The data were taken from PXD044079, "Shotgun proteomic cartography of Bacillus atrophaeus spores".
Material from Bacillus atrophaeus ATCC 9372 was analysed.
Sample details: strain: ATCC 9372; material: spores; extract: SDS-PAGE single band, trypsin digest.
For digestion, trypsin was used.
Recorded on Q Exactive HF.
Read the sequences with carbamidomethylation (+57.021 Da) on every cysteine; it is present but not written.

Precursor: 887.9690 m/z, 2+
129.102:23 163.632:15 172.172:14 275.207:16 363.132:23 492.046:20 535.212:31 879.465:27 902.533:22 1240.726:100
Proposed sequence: TAM[Oxidation]NTPIQGSAADIIKK (0.60)
Identified fragments:
y_2: 275.207
y_9: 902.533
y_12: 1240.726
b_5: 535.212
y_1-H2O: 129.102
parent-NH3++: 879.465
int M[Oxidation]NT: 363.132